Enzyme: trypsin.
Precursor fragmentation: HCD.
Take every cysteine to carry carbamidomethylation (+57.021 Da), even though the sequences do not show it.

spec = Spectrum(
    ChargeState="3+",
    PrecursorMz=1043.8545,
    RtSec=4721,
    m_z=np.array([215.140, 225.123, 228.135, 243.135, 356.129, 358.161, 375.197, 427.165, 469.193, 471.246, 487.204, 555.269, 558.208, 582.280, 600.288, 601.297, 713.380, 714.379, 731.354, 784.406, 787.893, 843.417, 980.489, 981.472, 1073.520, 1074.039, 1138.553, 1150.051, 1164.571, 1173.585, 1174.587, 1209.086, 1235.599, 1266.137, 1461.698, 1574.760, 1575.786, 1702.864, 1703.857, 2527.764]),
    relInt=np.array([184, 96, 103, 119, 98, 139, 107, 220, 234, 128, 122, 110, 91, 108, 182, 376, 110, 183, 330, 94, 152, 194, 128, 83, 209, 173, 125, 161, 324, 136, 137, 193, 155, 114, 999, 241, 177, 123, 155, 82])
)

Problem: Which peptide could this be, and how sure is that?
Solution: ELEDLLAAEWGTVQLPEAPSHELPEAER (very high, 99%)

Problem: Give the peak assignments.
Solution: 215.140 = a2, 225.123 = b2-H2O, 228.135 = int VQ, 243.135 = b2, 358.161 = int LED, 375.197 = y3, 469.193 = b4-H2O, 471.246 = int LEDL, 487.204 = b4, 582.280 = b5-H2O, 600.288 = b5, 601.297 = y5, 713.380 = b6, 714.379 = y6, 731.354 = y13^2, 784.406 = b7, 787.893 = y14^2, 843.417 = y7, 980.489 = y8, 1073.520 = y19^2, 1164.571 = y10, 1173.585 = y21^2, 1209.086 = y22^2, 1235.599 = y11, 1461.698 = y13, 1574.760 = y14, 1702.864 = y15, 1703.857 = y15+i

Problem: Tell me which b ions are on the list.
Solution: b2, b4, b5, b6 and b7.

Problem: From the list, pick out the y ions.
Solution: y3, y5, y6, y7, y8, y10, y11, y13, y14, y15, y19, y21 and y22.

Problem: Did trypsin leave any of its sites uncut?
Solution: None.